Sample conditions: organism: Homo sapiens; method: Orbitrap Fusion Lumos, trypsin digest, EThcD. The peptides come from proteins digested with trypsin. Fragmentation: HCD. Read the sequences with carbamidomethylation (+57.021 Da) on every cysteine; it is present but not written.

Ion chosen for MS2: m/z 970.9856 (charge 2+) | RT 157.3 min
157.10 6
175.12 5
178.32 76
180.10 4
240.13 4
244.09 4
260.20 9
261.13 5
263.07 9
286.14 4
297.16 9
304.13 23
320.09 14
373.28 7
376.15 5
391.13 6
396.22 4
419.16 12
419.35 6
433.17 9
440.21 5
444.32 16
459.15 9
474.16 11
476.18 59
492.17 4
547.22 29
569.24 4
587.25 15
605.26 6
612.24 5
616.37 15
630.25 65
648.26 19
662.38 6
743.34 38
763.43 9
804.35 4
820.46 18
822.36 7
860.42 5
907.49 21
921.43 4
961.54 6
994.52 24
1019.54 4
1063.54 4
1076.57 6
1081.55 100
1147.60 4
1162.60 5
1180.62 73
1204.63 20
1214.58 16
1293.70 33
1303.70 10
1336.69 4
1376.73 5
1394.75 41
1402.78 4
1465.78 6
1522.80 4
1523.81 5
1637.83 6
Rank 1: [+43.0058]-LM[+15.9949]DGATLVSSSGFGDALIK 0.90
PTMs: carbamylation on the N-terminus and oxidation on M2
Formula: C83H137N21O30S
Error: +0.3 ppm
Explained intensity: 71%
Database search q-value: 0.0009
Measured neutral mass: 1939.957 Da
Interpreted peaks:
- 157.10: b1
- 240.13: b2-CH4SO
- 244.09: internal DGA
- 260.20: y2
- 263.07: internal M[+15.9949]D
- 304.13: b2
- 320.09: internal M[+15.9949]DG
- 373.28: y3
- 391.13: internal M[+15.9949]DGA
- 419.16: b3
- 444.32: y4
- 476.18: b4
- 547.22: b5
- 616.37: y6
- 630.25: b6-H2O
- 648.26: b6
- 743.34: b7-H2O
- 763.43: y7
- 820.46: y8
- 860.42: b8
- 907.49: y9
- 994.52: y10
- 1063.54: y11-H2O
- 1081.55: y11
- 1162.60: y12-H2O
- 1180.62: y12
- 1293.70: y13
- 1376.73: y14-H2O
- 1394.75: y14
- 1465.78: y15
- 1522.80: y16
- 1523.81: y16 iso1
- 1637.83: y17